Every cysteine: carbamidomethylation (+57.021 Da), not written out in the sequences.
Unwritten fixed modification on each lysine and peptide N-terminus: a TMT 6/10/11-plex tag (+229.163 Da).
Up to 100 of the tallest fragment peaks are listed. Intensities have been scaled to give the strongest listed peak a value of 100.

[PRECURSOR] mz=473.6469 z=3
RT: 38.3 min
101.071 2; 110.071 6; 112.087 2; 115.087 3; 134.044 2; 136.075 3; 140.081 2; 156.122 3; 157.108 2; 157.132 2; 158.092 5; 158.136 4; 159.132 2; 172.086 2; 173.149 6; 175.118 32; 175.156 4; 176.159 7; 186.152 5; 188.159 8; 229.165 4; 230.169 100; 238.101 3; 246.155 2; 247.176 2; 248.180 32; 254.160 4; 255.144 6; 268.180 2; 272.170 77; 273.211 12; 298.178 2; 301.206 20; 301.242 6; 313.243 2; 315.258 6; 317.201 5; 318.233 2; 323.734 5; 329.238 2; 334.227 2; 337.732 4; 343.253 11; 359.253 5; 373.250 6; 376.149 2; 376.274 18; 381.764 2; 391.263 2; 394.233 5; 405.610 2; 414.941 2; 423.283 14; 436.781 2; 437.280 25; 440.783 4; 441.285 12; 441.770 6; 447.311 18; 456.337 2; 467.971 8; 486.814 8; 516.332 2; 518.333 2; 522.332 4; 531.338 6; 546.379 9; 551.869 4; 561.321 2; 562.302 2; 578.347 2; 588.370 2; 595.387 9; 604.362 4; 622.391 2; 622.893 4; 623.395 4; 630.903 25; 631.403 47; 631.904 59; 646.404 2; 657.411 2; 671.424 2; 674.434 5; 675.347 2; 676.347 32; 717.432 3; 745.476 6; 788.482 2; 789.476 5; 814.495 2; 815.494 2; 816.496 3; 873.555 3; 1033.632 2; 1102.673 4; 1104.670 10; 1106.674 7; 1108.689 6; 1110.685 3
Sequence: SKAQVAK
Confidence: 99%
PTMs: only the fixed ones
Calculated mass: 1417.9225 Da
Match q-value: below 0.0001
Order not shown by the fragments: none
Interpreted peaks:
101.071 → immonium Q
230.169 → whole tag
317.201 → b1
337.732 → b2++
373.250 → b3++
376.274 → y1
437.280 → b4++
447.311 → y2
467.971 → precursor-NH3+++
486.814 → b5++
522.332 → b6++
546.379 → y3
551.869 → y6++
657.411 → y4-NH3
674.434 → y4
745.476 → y5
873.555 → b4

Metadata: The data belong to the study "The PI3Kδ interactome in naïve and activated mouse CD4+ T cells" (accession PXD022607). Sampled organism(s): Mus musculus. Sample details: material: CD4+ T cell blasts; extract: streptavidin affinity purification; mixed: p110δ-AviTag vs control pull-down, unstimulated vs TCR-stimulated. Proteins were digested with trypsin. Run on Q Exactive Plus, fragmented with HCD.